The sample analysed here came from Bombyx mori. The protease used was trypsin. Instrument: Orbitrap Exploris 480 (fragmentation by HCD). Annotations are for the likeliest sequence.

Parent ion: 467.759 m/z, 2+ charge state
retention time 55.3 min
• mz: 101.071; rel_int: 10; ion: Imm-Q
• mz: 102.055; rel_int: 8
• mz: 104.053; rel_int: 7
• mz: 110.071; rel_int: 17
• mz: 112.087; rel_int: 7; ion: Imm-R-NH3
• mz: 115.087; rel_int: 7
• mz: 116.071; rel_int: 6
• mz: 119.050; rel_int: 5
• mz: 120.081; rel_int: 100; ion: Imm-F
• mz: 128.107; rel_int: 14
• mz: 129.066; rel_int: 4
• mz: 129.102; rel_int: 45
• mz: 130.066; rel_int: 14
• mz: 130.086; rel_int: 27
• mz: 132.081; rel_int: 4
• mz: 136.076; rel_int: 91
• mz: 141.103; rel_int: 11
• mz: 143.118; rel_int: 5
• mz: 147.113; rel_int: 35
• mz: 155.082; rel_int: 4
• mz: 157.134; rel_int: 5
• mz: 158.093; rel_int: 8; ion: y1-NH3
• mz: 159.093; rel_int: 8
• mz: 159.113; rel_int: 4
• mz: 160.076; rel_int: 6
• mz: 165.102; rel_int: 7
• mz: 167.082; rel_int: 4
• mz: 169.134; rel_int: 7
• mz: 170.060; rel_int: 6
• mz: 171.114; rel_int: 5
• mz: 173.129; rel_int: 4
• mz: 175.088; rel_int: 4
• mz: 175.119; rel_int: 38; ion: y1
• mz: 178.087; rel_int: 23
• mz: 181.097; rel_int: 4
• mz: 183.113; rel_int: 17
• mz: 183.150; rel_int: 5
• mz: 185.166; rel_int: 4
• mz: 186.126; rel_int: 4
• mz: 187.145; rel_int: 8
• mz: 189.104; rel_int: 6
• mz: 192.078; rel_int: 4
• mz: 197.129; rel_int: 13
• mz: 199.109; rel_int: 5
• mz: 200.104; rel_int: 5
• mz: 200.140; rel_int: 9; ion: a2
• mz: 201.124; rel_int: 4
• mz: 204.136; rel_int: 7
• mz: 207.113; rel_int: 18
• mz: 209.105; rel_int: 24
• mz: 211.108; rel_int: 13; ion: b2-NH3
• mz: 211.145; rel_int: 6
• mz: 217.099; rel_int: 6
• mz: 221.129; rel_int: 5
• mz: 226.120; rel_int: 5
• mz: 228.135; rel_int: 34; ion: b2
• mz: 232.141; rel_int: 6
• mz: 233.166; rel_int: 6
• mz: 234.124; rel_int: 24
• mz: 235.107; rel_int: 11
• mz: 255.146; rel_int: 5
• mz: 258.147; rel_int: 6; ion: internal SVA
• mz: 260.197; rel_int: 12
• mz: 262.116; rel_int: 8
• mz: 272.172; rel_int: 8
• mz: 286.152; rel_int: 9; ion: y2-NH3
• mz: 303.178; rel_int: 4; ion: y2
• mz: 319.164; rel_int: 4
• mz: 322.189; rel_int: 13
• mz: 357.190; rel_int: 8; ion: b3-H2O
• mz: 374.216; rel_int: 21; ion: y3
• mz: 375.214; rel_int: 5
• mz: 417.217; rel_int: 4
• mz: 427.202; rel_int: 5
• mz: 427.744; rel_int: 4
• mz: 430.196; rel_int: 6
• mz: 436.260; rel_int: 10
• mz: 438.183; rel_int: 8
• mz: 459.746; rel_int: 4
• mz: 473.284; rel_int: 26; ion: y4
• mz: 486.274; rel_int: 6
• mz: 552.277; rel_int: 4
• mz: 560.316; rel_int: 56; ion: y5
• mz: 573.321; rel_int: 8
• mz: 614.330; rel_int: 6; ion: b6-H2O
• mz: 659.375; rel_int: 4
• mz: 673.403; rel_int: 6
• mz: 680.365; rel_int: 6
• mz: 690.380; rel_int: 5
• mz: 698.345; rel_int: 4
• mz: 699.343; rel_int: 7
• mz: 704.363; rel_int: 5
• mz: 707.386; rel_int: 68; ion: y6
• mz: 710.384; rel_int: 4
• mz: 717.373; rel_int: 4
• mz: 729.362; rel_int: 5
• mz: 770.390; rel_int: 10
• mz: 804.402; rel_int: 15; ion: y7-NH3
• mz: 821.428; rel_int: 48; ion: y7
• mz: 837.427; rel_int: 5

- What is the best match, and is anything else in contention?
  INFSVAQR
How sure: 0.99

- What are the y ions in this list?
  y1, y2, y3, y4, y5, y6 and y7.

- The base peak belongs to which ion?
  The identity of the m/z 120.081 peak is Imm-F: the immonium ion of phenylalanine.

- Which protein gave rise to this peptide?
  Gamma-butyrobetaine dioxygenase (A0A8R2AH36), residues 314 to 321.

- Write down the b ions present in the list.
  b2.